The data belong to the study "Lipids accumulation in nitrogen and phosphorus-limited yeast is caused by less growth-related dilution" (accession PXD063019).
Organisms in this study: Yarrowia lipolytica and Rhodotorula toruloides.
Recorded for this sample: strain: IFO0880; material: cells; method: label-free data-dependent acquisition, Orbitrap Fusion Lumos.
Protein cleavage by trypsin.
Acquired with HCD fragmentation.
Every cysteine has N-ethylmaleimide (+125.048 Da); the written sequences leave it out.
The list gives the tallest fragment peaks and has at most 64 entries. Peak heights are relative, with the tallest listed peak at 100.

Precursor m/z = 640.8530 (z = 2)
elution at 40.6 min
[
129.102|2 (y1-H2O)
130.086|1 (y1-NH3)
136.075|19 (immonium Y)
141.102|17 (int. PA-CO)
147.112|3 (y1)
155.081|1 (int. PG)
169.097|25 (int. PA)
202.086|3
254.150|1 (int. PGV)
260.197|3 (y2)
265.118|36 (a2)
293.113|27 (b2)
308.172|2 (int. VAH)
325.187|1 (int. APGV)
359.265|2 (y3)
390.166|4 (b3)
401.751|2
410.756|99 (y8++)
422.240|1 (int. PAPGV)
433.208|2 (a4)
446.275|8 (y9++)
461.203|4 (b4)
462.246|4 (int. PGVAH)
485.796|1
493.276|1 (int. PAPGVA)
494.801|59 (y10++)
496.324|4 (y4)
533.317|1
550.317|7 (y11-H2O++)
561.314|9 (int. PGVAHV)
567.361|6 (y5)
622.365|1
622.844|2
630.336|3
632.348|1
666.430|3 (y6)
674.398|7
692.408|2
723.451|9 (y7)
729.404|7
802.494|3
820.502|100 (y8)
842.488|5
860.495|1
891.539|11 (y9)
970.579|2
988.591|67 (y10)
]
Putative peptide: YEPAPGVAHVLK, very high, 99%
Modified residues: none; Molecular formula: C60H93N15O16; Theoretical neutral mass: 1279.6925 Da; Precursor mass error: -0.8 ppm; Explained intensity: 93%; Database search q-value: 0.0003